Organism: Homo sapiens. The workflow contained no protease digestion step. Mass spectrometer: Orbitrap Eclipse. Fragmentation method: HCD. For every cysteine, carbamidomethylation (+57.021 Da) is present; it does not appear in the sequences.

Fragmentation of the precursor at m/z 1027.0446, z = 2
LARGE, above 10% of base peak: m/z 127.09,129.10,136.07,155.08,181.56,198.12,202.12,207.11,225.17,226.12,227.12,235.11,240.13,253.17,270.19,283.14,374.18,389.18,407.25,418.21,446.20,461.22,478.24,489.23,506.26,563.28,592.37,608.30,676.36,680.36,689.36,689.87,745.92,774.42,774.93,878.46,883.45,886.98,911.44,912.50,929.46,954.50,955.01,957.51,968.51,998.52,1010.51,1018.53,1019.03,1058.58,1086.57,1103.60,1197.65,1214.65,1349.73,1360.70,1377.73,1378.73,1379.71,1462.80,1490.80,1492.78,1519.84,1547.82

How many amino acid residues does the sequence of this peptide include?
The peptide is 17 residues long.

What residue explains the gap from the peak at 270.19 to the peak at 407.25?
The difference is 137.06, which corresponds to histidine (H), residue mass 137.06.

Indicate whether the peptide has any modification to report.
No.

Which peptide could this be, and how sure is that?
RLHGKTTYEKYLGPQYV (99%)

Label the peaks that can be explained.
506.26 is y(4); 563.28 is y(5); 676.36 is y(6); 270.19 is b(2); 407.25 is b(3); 592.37 is b(5); 957.51 is b(8); 1086.57 is b(9); 1214.65 is b(10); 1377.73 is b(11); 689.36 is b(11)++; 1490.80 is b(12); 745.92 is b(12)++; 1547.82 is b(13); 774.42 is b(13)++; 886.98 is b(15)++; 968.51 is b(16)++; 489.23 is y(4)-NH3; 883.45 is y(15)-H2O++; 253.17 is b(2)-NH3; 1197.65 is b(10)-NH3; 680.36 is b(11)-H2O++; 878.46 is b(15)-NH3++; 1058.58 is a(9); 1349.73 is a(11); 1462.80 is a(12); 1018.53 is parent-NH3++; 127.09 is int(GP-CO); 155.08 is int(GP); 198.12 is int(PQ-CO); 226.12 is int(PQ); 283.14 is int(GPQ); 389.18 is int(PQY); 446.20 is int(GPQY); 136.07 is Y immonium; 689.87 is b(11)++ 13C; 1019.03 is parent-NH3++ 13C; 1378.73 is b(11) 13C

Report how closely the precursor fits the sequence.
Calc. m/z 1027.0469, error -2.2 ppm.

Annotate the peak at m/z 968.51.
m/z 968.51 is due to b(16)++, that is, the first 16 residues (RLHGKTTYEKYLGPQY), charge 2+.